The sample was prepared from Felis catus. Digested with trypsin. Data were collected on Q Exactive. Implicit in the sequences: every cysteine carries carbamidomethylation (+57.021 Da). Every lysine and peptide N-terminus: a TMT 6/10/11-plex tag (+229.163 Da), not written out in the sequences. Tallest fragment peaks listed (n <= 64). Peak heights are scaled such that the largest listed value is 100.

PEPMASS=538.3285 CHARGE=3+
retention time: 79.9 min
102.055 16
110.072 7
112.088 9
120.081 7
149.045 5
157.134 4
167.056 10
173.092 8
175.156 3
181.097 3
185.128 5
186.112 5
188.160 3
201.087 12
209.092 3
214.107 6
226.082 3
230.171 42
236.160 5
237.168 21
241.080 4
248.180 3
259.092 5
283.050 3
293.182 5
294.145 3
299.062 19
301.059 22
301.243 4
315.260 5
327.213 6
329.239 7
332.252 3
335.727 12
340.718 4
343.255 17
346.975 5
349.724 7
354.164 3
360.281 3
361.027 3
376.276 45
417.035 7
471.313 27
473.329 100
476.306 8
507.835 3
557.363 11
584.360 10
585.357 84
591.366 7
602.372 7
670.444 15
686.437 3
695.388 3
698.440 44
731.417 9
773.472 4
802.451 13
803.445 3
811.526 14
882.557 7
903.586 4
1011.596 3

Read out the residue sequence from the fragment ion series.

The precursor sits at m/z 538.3285 with charge 3+, so the neutral mass is 1611.964 Da.

y series (read from the C-terminus; start 19.018, water plus a proton):
y1 376.276: +357.258 = K(+229.16)
y2 473.329: +97.053 = P
y3 602.372: +129.043 = E
y4 731.417: +129.045 = E
y5 802.451: +71.034 = A
Last y ion to MH+: 810.52 = residues left unassigned

b ladder, starting at 1.007 for a proton, read from the N-terminus:
b1 343.255: +342.248 = L/I with the terminal +229.16
b2 471.313: +128.058 = Q
b3 585.357: +114.044 = N
b4 698.440: +113.083 = L/I
b5 811.526: +113.086 = L/I
b6 882.557: +71.031 = A
b7 1011.596: +129.039 = E
Step from the last b ion to MH+ less water: 583.36 = residues left unassigned

It matches IQNILAEEPK, which is 1611.960 Da by calculation. The steps do not tell L from I, so the letters chosen there are not shown by the ladders.

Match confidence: 99%
Labelled peaks:
102.055  E immonium
157.134  int LA-CO
173.092  int AE-CO
185.128  int LA
201.087  int AE
230.171  intact tag
237.168  y2++
241.080  int EE-H2O
259.092  int EE
315.260  a1+
343.255  b1+
376.276  y1+
471.313  b2+
473.329  y2+
557.363  a3+
584.360  y3-H2O+
585.357  b3+
602.372  y3+
670.444  a4+
698.440  b4+
731.417  y4+
802.451  y5+
811.526  b5+
882.557  b6+
1011.596  b7+